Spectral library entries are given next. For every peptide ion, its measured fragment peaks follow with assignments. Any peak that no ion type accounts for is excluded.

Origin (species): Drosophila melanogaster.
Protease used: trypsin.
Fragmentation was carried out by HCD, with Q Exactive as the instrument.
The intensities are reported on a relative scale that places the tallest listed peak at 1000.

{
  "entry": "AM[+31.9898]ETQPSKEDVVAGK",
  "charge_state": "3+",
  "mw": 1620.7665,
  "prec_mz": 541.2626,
  "mass_to_charge": [1029.5568, 1011.5481, 932.5039, 845.4718, 775.8707, 767.3582, 717.3773, 694.3571, 685.3501, 656.3248, 630.3372, 629.8319, 588.3359, 570.8008, 570.3066, 557.2595, 515.2823, 473.3080, 466.7537, 447.1525, 394.1274, 376.1165, 374.2400, 364.1166, 313.1861, 293.0799, 275.1711, 265.0850, 235.0744, 230.1134, 216.1340, 212.1024, 207.0796, 204.1341, 187.1087, 186.1237, 185.0919, 157.0970, 147.1127, 130.0863, 129.1023, 129.0658, 102.0554, 101.0713],
  "RelativeIntensity": [666, 50, 138, 72, 144, 44, 161, 184, 124, 176, 73, 64, 86, 226, 135, 107, 442, 127, 46, 44, 101, 86, 193, 93, 137, 264, 506, 153, 1000, 209, 74, 67, 782, 472, 47, 129, 121, 58, 302, 165, 691, 56, 104, 309],
  "ion": ["y10", "y10-H2O", "y9", "y8", "y14 2+", "y14-NH3 2+", "y7", "y13 2+", "y13-H2O 2+", "PSKEDV internal", "y12 2+ 13C", "y12 2+", "y6", "y11-NH3 2+", "y11-H2O 2+", "PSKED internal", "y10 2+", "y5", "y9 2+", "b4-H2O", "M[+31.9898]ET internal", "M[+31.9898]ET-H2O internal", "y4", "b3", "PSK internal", "M[+31.9898]E internal", "y3", "M[+31.9898]E-CO internal", "b2", "TQ internal", "SK internal", "TQ-H2O internal", "a2", "y2", "y2-NH3", "y2-H2O", "PS internal", "PS-CO internal", "y1", "y1-NH3", "y1-H2O", "AG internal", "E immonium", "Q immonium"]
}
Match confidence: 0.90

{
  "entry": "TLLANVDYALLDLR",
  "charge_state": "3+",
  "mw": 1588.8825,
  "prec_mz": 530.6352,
  "mass_to_charge": [1077.5835, 978.5244, 961.4932, 890.4556, 863.4977, 727.4005, 700.4346, 629.3976, 612.3708, 595.3476, 594.3626, 516.3136, 513.2993, 499.2884, 495.2971, 403.2301, 399.2604, 398.2390, 386.2034, 350.1352, 342.2011, 329.1452, 328.2231, 310.2121, 299.1711, 288.2026, 285.1546, 279.0957, 271.1761, 251.1025, 235.1073, 229.1189, 227.1749, 215.1387, 214.1183, 207.1128, 201.1230, 199.1803, 187.1439, 186.1226, 186.0872, 185.1282, 175.1189, 158.0923, 157.1334, 136.0756],
  "RelativeIntensity": [18, 92, 17, 21, 131, 73, 234, 342, 56, 45, 21, 318, 36, 23, 26, 227, 43, 23, 26, 26, 31, 26, 108, 17, 84, 1000, 23, 21, 62, 41, 41, 33, 20, 232, 41, 31, 42, 56, 441, 43, 74, 71, 149, 40, 75, 672],
  "ion": ["y9", "y8", "b9", "b8", "y7", "b7", "y6", "y5", "b6", "b6-NH3", "b6-H2O", "y4", "b5", "y4-NH3", "b5-H2O", "y3", "b4", "LANV internal", "y3-NH3", "DYA internal", "LLD internal", "NVD internal", "b3", "b3-H2O", "LAN internal", "y2", "ANV internal", "DY internal", "y2-NH3", "DY-CO internal", "YA internal", "LD internal", "LL internal", "b2", "NV internal", "YA-CO internal", "LD-CO internal", "LL-CO internal", "a2", "NV-CO internal", "AN internal", "LA internal", "y1", "y1-NH3", "LA-CO internal", "Y immonium"]
}
Match confidence: 0.99

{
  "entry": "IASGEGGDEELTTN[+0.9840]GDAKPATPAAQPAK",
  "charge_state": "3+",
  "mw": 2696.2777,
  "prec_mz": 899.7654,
  "mass_to_charge": [1639.8210, 1538.7661, 1437.7305, 1322.7046, 1257.0909, 1150.6703, 1120.5393, 951.5255, 945.3849, 876.9539, 820.4230, 783.4393, 769.8989, 719.3695, 682.3848, 476.2687, 458.2270, 426.2377, 368.1942, 359.1216, 345.1406, 331.1266, 315.2019, 274.1043, 272.1620, 270.1459, 244.0929, 230.0782, 218.1500, 200.1395, 187.0715, 185.1281, 169.0976, 157.1335, 147.1127, 145.0609, 143.0818, 141.1026, 130.0861, 129.1023, 102.0555],
  "RelativeIntensity": [78, 91, 115, 133, 76, 87, 197, 1000, 67, 147, 234, 109, 91, 161, 340, 78, 75, 113, 112, 140, 113, 67, 752, 143, 78, 84, 65, 66, 74, 103, 117, 447, 144, 460, 177, 90, 105, 78, 78, 580, 86],
  "ion": ["y17", "y16", "y15", "y14", "y26 2+", "y12", "y23 2+", "y10", "b10", "y18 2+", "y17 2+", "y8", "y16 2+", "y15 2+", "y7", "y10 2+", "b5", "y4-NH3", "PAAQ internal", "EGGD internal", "ASGE internal", "SGEG internal", "y3", "SGE internal", "b3", "PAT internal", "GEG internal", "GGD internal", "y2", "y2-H2O", "GE internal", "b2", "PA internal", "a2", "y1", "SG internal", "AA internal", "PA-CO internal", "y1-NH3", "y1-H2O", "E immonium"]
}
Match confidence: 0.99